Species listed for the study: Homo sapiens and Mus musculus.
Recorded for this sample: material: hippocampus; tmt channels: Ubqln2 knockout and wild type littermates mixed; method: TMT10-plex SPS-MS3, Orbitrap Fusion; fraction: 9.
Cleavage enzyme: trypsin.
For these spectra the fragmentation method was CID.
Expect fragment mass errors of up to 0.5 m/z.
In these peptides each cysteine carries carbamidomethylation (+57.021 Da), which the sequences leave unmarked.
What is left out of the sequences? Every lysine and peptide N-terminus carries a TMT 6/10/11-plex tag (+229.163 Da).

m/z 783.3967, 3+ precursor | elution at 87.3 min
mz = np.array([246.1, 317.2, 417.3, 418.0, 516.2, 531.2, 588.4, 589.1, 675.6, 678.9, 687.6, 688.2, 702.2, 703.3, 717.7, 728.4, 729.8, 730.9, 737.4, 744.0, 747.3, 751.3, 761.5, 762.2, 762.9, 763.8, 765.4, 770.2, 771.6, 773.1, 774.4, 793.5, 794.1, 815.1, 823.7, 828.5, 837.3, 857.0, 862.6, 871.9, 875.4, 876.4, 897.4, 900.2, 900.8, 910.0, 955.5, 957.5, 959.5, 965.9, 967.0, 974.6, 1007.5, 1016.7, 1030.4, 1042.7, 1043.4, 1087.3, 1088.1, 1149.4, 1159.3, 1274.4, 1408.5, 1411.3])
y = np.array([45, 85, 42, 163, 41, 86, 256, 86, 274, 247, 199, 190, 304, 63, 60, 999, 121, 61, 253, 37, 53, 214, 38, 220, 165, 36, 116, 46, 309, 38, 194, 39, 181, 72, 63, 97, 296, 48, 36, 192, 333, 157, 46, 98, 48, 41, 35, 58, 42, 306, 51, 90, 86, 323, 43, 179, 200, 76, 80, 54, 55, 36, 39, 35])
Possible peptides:
* EQSQPCAENTVLSSGLTAAR [0.99]
Monoisotopic mass: 2347.1641 Da; Mass error: +1.8 ppm; Intensity explained: 62%; Bond coverage: 13 of 19; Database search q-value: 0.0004; Precursor neutral mass: 2347.168 Da; Order not fixed by the main ion series: E1-Q4, P5-C6, N9-T10, A19-R20
Ions assigned: b11-H2O++ at 728.4, y9 at 875.4, b17++ at 1016.7, b16++ at 965.9, b4 at 702.2, b13++ at 837.3, y6 at 588.4, b11++ at 737.4, b10-H2O++ at 678.9, y8 at 762.2, b10++ at 687.6, b14-H2O++ at 871.9, b12++ at 794.1, y4 at 418.0, y9 iso1 at 876.4, b15-H2O++ at 900.2, b13-H2O++ at 828.5, y10 at 974.6, y5 at 531.2, b17-H2O++ at 1007.5, y3 at 317.2, y16++ at 823.7, b4 iso1 at 703.3, b8 at 1159.3, y2 at 246.1, b7 at 1030.4, b6 at 959.5